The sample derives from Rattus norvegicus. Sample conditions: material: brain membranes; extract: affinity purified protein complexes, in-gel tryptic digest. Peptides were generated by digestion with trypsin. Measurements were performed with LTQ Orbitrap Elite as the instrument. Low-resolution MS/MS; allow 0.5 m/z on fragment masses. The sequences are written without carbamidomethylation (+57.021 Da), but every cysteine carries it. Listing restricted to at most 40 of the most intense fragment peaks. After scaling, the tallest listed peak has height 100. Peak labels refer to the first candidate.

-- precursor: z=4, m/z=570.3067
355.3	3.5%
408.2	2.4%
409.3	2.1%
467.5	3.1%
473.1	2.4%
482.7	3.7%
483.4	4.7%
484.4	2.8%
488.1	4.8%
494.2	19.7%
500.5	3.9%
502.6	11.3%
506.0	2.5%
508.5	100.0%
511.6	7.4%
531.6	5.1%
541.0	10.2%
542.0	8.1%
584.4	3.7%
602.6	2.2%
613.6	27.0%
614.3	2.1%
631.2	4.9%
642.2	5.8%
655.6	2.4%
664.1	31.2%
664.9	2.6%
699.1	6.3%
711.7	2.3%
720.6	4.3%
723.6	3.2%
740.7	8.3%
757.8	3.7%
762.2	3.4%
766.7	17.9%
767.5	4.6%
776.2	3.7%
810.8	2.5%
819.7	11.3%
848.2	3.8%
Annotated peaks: y4 473.1 | y11 2+ 613.6 | y12 2+ +T 664.1
Possible peptides:
1) (-17.03)-QDQDIQAVATSLLPLTQANLR: 90%
Molecular formula: C98H164N28O34
Monoisotopic mass: 2277.1965 Da
Error: +0.5 ppm
Bonds covered: 3 of 20
Precursor neutral mass: 2277.198 Da
Order not fixed by the main ion series: Q1-A9, S11-Q17, A18-R21